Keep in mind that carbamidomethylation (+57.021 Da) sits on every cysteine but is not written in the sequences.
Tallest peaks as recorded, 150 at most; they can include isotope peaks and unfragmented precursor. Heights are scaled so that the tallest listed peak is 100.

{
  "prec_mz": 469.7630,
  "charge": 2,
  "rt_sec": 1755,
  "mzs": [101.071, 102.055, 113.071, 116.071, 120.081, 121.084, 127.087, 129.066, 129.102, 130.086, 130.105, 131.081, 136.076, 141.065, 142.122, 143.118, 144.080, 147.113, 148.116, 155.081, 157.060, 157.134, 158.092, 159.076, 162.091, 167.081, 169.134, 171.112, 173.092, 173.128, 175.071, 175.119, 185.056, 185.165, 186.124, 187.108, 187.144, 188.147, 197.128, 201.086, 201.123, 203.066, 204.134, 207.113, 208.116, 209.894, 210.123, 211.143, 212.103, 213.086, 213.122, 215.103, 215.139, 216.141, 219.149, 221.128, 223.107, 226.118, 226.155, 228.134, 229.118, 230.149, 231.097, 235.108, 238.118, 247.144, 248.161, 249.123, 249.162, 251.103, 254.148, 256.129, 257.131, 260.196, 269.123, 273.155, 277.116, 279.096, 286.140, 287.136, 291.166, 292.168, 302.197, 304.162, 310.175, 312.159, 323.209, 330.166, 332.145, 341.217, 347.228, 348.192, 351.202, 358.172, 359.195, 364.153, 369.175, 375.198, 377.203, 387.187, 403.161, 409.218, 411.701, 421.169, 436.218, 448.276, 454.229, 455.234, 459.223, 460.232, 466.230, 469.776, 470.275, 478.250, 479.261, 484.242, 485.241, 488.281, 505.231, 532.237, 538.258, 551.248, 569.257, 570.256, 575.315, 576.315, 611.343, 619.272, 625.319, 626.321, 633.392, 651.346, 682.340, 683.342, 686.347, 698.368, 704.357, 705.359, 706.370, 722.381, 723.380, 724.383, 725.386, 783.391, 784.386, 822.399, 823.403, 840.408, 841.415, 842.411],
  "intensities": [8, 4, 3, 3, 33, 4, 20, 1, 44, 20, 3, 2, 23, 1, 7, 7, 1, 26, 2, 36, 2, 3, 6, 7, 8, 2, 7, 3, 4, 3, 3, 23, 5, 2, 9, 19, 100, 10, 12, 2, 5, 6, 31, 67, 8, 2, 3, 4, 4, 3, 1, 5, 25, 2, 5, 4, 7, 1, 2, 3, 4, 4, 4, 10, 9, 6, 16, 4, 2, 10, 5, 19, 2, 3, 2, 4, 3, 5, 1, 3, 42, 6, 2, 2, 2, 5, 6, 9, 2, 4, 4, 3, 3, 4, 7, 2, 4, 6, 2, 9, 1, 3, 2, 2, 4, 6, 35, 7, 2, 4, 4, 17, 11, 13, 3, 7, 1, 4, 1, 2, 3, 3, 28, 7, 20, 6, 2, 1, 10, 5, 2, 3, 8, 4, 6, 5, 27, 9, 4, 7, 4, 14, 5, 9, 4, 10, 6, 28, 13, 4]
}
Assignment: TIVFTETK
Confidence: very strong
Competing matches: none found
Theoretical neutral mass: 937.5120 Da | Error: -0.6 ppm | Share of listed intensity explained: 28% | Bond coverage: 6 of 7 | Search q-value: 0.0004 | Taxon: Phaeodactylum tricornutum
Ion assignments:
147.113,y1+
248.161,y2+
377.203,y3+
478.250,y4+
625.319,y5+
724.383,y6+
215.139,b2+
129.102,y1-H2O+
130.086,y1-NH3+
230.149,y2-H2O+
359.195,y3-H2O+
197.128,b2-H2O+
187.144,a2+
332.145,internal TET
348.192,internal VFT
102.055,Imm-E
120.081,Imm-F
121.084,Imm-F isotope
130.105,y1-H2O+ isotope
148.116,y1+ isotope
188.147,a2+ isotope
216.141,b2+ isotope
249.162,y2+ isotope
626.321,y5+ isotope
725.386,y6+ isotope
Likely co-fragmented peptide: DVALEYAR, charge 2, m/z 468.74; its peaks: y1+ 175.119, b2+ 215.103, b3+ 286.140, y3+ 409.218, y4+ 538.258, y5+ 651.346, y6+ 722.381

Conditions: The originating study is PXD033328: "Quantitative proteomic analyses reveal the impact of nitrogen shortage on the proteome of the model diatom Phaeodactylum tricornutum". Species sampled: Phaeodactylum tricornutum. The study provides a reference proteome of the model diatom Phaeodactylum tricornutum under nitrogen shortage. Cells were grown for 7 days in triplicate flasks in nitrogen-rich (10N10P) or nitrate-free (00N10P) artificial seawater medium, and proteomes were compared by label-free quantitative proteomics. The sample: strain: Pt1 CCMP2561; material: cells; time: 7 days. Protease used: trypsin. Precursors were fragmented using HCD; instrument: Q Exactive HF.